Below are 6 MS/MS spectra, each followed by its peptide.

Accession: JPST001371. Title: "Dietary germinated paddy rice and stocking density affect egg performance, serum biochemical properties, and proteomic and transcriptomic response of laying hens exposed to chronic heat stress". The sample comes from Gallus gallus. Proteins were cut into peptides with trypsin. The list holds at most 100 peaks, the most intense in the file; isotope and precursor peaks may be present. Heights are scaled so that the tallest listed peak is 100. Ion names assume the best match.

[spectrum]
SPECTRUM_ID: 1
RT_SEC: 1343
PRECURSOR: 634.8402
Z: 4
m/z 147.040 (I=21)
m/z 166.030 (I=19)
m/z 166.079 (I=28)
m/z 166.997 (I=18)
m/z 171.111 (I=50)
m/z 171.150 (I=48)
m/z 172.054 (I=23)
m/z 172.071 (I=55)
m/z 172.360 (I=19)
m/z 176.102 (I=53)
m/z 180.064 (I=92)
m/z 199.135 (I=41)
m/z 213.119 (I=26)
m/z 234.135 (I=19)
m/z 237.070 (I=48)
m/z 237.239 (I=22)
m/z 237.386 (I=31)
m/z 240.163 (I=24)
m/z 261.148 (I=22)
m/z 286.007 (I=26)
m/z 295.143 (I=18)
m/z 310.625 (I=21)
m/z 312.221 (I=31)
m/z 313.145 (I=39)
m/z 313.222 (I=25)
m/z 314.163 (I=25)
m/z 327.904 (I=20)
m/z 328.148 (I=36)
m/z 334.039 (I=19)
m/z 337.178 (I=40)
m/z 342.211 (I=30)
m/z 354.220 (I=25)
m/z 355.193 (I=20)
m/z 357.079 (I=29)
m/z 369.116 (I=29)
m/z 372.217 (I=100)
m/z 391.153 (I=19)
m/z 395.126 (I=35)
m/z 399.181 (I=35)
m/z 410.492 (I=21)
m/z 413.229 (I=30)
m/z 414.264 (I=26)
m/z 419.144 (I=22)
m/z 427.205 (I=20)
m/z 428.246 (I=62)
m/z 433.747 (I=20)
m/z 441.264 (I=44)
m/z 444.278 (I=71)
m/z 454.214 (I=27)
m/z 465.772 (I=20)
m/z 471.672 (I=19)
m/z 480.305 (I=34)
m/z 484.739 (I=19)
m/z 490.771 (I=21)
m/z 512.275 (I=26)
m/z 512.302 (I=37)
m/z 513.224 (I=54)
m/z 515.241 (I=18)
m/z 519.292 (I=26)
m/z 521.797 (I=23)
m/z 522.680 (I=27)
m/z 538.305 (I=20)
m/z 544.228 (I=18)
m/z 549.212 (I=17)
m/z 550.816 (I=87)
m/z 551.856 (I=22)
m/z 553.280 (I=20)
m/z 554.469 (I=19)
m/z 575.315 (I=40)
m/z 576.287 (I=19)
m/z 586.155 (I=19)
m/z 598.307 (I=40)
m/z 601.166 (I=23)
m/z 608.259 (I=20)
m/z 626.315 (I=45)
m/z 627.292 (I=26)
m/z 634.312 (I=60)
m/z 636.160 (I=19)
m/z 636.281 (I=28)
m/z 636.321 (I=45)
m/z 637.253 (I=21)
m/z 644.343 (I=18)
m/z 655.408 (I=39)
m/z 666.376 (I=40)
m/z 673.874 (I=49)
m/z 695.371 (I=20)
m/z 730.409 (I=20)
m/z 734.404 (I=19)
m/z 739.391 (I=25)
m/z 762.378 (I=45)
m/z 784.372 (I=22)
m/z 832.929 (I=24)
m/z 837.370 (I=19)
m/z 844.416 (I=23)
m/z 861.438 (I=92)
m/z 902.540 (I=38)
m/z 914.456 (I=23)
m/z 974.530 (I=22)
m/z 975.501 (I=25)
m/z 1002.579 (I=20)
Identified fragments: 171.150 [a(2)] | 199.135 [b(2)] | 312.221 [b(3)] | 355.193 [y(3)-NH3] | 372.217 [y(3)] | 441.264 [b(4)] | 512.302 [b(5)] | 519.292 [y(4)] | 666.376 [b(7)] | 762.378 [y(6)] | 844.416 [y(7)-NH3] | 861.438 [y(7)] | 974.530 [y(8)]
Top hit: VVLEAPGLSAPTEANILVQDFPQK 0.90
Modified residues: none
Bond coverage: 10 of 23

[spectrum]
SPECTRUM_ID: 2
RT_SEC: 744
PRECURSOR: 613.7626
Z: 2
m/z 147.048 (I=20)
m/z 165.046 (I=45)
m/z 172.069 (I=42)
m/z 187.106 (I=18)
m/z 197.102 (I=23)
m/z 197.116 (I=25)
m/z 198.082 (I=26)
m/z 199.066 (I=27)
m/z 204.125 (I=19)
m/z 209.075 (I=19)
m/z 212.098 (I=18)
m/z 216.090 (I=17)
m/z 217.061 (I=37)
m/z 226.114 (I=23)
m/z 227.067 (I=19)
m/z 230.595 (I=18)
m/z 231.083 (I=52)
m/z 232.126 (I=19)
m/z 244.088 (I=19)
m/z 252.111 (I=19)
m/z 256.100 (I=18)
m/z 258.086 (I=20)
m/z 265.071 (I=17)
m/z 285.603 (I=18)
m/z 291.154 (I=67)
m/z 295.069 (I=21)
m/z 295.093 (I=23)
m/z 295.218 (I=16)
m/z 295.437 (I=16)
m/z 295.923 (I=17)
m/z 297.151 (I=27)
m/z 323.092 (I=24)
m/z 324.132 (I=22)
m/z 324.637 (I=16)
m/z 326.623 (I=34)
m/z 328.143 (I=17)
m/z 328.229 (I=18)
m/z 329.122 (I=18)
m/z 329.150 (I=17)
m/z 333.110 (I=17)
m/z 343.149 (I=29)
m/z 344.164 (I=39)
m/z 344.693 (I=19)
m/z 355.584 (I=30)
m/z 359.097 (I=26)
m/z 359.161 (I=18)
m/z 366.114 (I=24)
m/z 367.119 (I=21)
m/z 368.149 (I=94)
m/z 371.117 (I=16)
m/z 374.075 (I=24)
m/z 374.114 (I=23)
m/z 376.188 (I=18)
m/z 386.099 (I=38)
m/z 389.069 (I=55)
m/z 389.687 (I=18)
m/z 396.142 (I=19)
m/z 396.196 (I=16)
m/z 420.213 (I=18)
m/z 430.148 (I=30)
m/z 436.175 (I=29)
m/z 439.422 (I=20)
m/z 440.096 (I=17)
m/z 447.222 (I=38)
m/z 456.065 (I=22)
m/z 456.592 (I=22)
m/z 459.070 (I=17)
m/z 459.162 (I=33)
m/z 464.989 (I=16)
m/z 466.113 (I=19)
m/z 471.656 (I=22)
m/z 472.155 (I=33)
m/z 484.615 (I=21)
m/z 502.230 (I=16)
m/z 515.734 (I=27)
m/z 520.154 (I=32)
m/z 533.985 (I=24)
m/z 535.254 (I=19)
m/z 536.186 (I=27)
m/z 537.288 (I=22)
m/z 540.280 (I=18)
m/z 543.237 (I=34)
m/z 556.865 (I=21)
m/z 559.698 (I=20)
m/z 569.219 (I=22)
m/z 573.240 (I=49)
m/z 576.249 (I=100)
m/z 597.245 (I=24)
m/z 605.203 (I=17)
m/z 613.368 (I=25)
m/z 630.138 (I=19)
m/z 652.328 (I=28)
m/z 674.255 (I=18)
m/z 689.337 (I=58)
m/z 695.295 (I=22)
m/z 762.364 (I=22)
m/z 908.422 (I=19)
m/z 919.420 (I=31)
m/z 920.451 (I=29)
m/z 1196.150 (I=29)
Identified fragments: 216.090 [a(2)] | 227.067 [b(2)-NH3] | 244.088 [b(2)] | 359.161 [y(3)-NH3] | 376.188 [y(3)] | 447.222 [y(4)] | 689.337 [y(6)]
Top hit: QDFM[Oxidation]LEASNR 0.90
Modified residues: oxidation on M4
Bond coverage: 4 of 9

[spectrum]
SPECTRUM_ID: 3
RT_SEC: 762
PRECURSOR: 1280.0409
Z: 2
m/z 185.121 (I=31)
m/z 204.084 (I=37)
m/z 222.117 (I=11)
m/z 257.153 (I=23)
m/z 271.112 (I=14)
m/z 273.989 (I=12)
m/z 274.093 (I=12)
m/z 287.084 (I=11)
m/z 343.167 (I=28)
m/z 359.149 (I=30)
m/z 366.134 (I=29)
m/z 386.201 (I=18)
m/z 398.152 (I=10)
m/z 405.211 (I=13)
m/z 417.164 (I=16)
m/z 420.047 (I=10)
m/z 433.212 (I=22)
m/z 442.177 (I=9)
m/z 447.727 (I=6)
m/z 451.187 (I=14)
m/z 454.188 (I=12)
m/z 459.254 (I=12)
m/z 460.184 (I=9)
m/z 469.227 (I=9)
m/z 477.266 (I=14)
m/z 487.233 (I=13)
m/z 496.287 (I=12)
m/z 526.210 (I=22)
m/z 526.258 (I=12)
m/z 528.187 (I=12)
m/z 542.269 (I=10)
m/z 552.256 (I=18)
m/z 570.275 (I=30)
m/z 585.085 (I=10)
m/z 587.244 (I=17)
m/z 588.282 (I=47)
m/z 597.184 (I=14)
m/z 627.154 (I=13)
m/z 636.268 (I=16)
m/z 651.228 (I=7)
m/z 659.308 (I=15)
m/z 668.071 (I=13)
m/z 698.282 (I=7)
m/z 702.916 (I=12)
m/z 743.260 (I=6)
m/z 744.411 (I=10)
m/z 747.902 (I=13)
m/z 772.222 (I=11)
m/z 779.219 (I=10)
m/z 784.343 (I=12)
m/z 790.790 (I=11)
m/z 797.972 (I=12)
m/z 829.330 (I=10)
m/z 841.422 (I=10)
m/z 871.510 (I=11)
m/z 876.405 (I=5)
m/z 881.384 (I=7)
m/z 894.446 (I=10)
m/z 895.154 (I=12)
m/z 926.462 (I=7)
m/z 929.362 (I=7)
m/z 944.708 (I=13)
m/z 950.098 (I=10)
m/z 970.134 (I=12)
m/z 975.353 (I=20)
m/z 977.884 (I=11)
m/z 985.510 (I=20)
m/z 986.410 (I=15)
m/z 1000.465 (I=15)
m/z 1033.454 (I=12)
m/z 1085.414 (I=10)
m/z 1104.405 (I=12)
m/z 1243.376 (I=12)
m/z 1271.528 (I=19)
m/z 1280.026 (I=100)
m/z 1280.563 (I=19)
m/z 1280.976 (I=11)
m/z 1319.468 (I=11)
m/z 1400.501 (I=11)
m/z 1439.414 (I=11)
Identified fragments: 257.153 [b(2)] | 343.167 [y(3)-NH3] | 359.149 [internal-QET] | 386.201 [b(3)] | 459.254 [a(4)] | 469.227 [b(4)-H2O] | 487.233 [b(4)] | 570.275 [b(5)-H2O] | 588.282 [b(5)] | 651.228 [y(11)-H2O++] | 784.343 [y(7)] | 881.384 [y(15)++] | 894.446 [b(8)-H2O] | 929.362 [y(16)-NH3++] | 977.884 [y(17)-NH3++] | 986.410 [y(17)++] | 1104.405 [y(9)] | 1271.528 [prec-NH3++] | 1280.026 [prec++] | 1319.468 [y(11)] | 1400.501 [y(12)-H2O]
Top hit: KQETTPINDNVSQC[Carbamidomethyl]C[Carbamidomethyl]SSSYANR 0.90
Modified residues: carbamidomethylation on C14 and carbamidomethylation on C15
Bond coverage: 8 of 21

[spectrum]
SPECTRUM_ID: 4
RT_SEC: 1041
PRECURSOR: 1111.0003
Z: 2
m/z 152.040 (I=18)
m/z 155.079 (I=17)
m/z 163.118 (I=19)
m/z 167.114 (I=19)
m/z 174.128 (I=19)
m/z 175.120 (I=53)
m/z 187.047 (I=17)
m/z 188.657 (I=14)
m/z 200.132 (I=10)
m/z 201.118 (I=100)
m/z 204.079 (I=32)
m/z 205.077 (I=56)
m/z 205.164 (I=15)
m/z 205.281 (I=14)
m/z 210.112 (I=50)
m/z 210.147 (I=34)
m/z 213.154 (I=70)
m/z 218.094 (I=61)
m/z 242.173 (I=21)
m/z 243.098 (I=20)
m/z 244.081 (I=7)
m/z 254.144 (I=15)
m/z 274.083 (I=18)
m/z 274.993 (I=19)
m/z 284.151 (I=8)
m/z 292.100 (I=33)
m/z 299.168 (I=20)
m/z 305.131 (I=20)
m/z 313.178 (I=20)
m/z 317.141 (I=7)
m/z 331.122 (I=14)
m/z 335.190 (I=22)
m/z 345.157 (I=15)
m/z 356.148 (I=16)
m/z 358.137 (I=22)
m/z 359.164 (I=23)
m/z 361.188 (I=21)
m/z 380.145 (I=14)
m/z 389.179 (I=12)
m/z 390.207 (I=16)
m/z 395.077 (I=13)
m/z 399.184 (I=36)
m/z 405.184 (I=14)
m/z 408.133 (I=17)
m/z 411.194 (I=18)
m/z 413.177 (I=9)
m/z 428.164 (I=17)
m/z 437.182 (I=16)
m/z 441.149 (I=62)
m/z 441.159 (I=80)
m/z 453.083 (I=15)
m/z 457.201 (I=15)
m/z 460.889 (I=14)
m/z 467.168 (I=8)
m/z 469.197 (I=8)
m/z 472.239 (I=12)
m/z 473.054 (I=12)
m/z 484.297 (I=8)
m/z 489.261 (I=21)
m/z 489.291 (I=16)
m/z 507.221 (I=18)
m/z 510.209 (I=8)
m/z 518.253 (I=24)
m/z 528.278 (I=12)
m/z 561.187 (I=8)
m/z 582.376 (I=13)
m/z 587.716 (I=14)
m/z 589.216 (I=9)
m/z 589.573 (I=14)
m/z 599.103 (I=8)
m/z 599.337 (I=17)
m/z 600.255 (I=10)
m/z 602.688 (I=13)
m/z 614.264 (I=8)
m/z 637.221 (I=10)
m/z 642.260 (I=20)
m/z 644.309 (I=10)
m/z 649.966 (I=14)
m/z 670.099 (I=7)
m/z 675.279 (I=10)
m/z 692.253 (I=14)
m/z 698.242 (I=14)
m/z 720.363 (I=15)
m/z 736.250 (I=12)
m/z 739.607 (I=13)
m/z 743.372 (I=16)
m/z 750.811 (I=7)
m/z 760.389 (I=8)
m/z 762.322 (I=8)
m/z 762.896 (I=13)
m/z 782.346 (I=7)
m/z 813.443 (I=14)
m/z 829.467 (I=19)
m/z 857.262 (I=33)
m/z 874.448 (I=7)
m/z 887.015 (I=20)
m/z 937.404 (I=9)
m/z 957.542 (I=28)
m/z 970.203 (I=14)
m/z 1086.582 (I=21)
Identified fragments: 175.120 [y(1)] | 390.207 [y(3)] | 472.239 [y(4)-NH3] | 489.291 [y(4)] | 599.337 [y(11)-H2O++] | 642.260 [b(6)] | 829.467 [y(7)] | 957.542 [y(9)] | 1086.582 [y(10)]
Top hit: [Gln->pyro-Glu]-QSDINTC[Carbamidomethyl]FGEEGANLIVQSR 0.90
Modified residues: cyclisation to pyroglutamate on the N-terminus and carbamidomethylation on C7
Bond coverage: 7 of 19

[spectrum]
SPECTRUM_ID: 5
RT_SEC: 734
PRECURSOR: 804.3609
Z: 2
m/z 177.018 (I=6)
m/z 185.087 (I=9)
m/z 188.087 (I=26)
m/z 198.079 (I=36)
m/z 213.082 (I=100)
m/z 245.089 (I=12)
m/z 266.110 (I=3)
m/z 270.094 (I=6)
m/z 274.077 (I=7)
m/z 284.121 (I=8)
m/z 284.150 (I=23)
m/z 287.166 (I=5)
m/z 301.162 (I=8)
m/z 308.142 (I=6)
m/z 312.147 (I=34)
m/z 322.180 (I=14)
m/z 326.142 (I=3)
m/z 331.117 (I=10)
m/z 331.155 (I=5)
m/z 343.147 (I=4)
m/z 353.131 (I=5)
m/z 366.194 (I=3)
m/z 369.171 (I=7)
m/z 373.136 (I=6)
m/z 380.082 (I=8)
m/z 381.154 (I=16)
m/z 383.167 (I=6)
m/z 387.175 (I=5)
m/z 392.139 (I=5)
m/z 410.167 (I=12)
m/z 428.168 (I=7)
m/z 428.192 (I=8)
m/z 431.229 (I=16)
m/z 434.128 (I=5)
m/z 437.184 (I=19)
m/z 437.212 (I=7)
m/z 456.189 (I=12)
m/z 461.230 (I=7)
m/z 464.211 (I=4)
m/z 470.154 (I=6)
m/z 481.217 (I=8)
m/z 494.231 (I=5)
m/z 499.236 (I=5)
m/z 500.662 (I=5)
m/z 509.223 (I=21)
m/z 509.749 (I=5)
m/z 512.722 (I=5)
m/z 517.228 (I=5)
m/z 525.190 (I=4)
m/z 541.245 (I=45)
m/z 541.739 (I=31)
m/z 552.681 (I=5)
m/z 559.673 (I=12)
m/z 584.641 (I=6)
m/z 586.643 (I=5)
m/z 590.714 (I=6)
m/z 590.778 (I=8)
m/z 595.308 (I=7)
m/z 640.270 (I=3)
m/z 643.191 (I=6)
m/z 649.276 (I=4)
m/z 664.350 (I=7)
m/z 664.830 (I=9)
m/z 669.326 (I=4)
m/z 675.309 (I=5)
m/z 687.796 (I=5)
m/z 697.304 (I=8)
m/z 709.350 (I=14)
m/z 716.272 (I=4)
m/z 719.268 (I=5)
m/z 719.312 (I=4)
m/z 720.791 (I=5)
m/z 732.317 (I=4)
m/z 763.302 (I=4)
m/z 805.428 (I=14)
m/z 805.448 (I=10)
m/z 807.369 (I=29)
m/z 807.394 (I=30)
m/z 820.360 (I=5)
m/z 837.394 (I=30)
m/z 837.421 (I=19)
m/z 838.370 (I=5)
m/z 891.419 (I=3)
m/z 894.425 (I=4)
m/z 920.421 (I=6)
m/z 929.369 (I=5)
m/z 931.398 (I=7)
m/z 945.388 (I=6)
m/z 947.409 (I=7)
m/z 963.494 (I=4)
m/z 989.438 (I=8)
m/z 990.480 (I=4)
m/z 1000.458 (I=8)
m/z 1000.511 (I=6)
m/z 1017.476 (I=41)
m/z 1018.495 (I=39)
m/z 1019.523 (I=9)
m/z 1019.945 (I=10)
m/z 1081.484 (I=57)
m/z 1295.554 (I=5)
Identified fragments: 198.079 [b(3)-H2O] | 428.168 [b(5)] | 509.223 [b(6)-H2O] | 541.245 [y(9)++] | 541.739 [y(9)++ iso1] | 590.778 [y(10)++] | 595.308 [y(5)] | 709.350 [y(6)] | 837.394 [y(7)] | 1017.476 [y(9)-CH4SO] | 1018.495 [y(9)-CH4SO iso1] | 1081.484 [y(9)]
Top hit: GSAPDVPM[Oxidation]QNYGSLR 0.90
Modified residues: oxidation on M8
Bond coverage: 5 of 14

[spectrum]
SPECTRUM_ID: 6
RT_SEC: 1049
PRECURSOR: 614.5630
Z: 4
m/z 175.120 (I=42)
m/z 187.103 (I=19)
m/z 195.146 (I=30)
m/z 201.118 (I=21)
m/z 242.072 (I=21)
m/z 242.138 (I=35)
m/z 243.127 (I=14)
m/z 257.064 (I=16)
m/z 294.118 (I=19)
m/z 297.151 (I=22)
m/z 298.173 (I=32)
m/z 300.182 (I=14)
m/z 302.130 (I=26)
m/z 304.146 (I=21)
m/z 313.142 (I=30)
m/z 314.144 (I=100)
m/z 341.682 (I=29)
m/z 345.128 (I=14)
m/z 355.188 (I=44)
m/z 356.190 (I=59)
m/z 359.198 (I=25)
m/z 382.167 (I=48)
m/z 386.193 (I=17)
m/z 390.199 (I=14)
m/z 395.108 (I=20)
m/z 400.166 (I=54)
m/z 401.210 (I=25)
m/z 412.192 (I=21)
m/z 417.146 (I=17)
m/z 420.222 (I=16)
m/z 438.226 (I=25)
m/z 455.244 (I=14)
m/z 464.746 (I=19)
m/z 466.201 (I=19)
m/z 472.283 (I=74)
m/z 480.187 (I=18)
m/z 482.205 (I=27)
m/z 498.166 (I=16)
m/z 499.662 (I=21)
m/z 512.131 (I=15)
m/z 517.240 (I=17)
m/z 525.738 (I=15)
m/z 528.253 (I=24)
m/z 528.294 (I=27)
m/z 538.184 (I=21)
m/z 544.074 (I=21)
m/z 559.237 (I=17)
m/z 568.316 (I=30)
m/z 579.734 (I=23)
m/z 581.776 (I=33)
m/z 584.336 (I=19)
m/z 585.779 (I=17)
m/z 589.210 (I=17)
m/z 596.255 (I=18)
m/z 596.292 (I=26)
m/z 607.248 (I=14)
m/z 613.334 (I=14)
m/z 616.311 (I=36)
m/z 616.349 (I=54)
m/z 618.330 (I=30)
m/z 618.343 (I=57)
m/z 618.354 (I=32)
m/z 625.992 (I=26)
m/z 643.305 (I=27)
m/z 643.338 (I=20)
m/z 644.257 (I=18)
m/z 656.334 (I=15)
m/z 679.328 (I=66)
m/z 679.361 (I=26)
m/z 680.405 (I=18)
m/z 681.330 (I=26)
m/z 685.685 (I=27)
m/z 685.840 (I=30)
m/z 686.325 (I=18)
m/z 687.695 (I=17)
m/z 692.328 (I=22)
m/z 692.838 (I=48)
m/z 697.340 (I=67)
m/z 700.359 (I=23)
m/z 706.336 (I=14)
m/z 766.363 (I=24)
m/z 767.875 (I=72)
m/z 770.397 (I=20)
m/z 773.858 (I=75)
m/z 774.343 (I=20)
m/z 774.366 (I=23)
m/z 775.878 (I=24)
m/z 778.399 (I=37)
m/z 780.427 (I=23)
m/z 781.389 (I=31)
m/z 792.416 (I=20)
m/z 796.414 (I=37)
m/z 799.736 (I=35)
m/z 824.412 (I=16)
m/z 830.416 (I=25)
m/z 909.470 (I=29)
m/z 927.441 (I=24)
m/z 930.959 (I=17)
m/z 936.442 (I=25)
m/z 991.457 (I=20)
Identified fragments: 175.120 [y(1)] | 298.173 [internal-PVT] | 300.182 [internal-VTV] | 313.142 [internal-PGSA] | 355.188 [internal-SAPV] | 359.198 [y(3)] | 382.167 [b(5)-H2O] | 386.193 [y(7)++] | 400.166 [b(5)] | 455.244 [y(4)-NH3] | 472.283 [y(4)] | 596.292 [b(7)] | 656.334 [y(6)-H2O] | 679.328 [b(8)-H2O] | 692.328 [y(12)++] | 697.340 [b(8)] | 773.858 [y(13)++] | 774.366 [y(13)++ iso1] | 778.399 [b(9)-H2O] | 796.414 [b(9)] | 830.416 [y(14)++] | 909.470 [b(10)]
Top hit: SPGSAPVTVIYNNNNRPSDIPSR 0.90
Modified residues: none
Bond coverage: 10 of 22